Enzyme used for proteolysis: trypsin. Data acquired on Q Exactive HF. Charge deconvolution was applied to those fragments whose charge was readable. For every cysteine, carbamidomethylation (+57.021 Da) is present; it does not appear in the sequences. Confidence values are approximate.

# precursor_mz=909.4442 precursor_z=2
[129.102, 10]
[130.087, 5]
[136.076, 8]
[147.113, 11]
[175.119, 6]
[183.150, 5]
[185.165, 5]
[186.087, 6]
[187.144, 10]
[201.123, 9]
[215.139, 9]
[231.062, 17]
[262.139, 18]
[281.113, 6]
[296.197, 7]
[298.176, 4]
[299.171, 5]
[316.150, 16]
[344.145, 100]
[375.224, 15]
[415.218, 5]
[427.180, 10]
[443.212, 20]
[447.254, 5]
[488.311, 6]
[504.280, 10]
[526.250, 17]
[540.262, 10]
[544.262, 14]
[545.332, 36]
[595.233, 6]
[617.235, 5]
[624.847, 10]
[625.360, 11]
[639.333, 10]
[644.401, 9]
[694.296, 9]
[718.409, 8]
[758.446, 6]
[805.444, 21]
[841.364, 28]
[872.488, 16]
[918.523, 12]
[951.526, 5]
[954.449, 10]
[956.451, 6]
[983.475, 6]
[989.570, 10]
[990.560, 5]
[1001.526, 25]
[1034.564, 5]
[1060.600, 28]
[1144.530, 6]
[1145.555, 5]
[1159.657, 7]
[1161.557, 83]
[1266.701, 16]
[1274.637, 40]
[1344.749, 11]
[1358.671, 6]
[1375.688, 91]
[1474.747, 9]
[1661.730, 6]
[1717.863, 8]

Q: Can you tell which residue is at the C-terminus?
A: K, that is, lysine.

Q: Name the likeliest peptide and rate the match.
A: DDLVTLCENNVGLLDK
Posterior probability: 99%

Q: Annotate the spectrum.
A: y1+ = 147.113, y2+ = 262.139, y3+ = 375.224, y4+ = 488.311, y5+ = 545.332, y6+ = 644.401, y7+ = 758.446, y8+ = 872.488, y9+ = 1001.526, y10+ = 1161.557, y11+ = 1274.637, y12+ = 1375.688, y13+ = 1474.747, b2+ = 231.062, b3+ = 344.145, b4+ = 443.212, b5+ = 544.262, y1-H2O+ = 129.102, y1-NH3+ = 130.087, y10-NH3+ = 1144.530, y12-NH3+ = 1358.671, b5-H2O+ = 526.250, b6-H2O+ = 639.333, a3+ = 316.150, a4+ = 415.218, int. TL-CO = 187.144, int. VT = 201.123, int. TL = 215.139